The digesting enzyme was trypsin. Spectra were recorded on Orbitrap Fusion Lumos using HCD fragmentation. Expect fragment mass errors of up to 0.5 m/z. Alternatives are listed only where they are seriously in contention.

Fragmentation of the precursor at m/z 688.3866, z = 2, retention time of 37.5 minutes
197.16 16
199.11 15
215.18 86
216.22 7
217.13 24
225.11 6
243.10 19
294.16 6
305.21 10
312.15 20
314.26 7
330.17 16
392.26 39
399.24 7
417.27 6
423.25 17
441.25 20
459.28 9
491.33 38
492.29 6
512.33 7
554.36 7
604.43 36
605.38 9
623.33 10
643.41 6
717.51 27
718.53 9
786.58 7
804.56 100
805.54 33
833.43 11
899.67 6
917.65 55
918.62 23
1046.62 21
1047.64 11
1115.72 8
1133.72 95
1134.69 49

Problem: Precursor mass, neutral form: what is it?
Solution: From (m/z − 1.00728) × 2 we get 1374.759 Da.

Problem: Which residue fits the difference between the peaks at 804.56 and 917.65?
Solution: The interval measures 113.09 and matches leucine or isoleucine (L/I), residue mass 113.08.

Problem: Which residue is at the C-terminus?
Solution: The residue is lysine (K).

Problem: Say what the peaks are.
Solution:
804.56 y8+
1133.72 y11+
215.18 a2+
917.65 y9+
1134.69 y11+ iso1
392.26 y4+
491.33 y5+
604.43 y6+
805.54 y8+ iso1
717.51 y7+
918.62 y9+ iso1
1046.62 y10+
441.25 b4-H2O+
312.15 b3-H2O+
243.10 b2+
330.17 b3+
1047.64 y10+ iso1
305.21 y3+
605.38 y6+ iso1
459.28 b4+
718.53 y7+ iso1
1115.72 y11-H2O+
786.58 y8-H2O+
554.36 b5-H2O+
225.11 b2-H2O+
492.29 y5+ iso1
899.67 y9-H2O+

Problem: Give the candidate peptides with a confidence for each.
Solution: EISELSLIVSGTK [0.99]